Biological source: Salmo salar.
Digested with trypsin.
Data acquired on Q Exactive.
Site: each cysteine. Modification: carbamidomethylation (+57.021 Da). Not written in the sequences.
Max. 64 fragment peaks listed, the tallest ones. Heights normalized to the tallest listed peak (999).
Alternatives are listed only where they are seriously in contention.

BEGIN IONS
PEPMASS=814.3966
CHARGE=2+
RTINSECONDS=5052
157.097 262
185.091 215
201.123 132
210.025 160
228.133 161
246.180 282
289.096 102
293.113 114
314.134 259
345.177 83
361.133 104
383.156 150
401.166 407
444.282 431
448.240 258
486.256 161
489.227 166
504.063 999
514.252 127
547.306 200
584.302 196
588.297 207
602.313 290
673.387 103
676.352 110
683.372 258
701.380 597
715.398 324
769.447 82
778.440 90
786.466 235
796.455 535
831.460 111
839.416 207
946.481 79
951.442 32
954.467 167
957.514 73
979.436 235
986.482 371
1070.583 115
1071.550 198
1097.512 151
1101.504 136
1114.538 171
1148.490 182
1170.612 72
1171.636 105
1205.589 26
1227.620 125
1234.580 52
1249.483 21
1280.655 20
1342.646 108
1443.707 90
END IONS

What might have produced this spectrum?
SPTDLQFYEVSDVK 99%

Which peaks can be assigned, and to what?
157.10 (a2), 185.09 (b2), 246.18 (y2), 314.13 (internal-PTD), 383.16 (b4-H2O), 401.17 (b4), 448.24 (y4), 486.26 (a5), 514.25 (b5), 547.31 (y5), 676.35 (y6), 839.42 (y7), 986.48 (y8), 1097.51 (y9-NH3), 1114.54 (y9), 1227.62 (y10), 1342.65 (y11), 1443.71 (y12)

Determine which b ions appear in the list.
b2, b4 and b5.

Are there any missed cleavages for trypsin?
No.

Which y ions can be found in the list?
y2, y4, y5, y6, y7, y8, y9, y10, y11 and y12.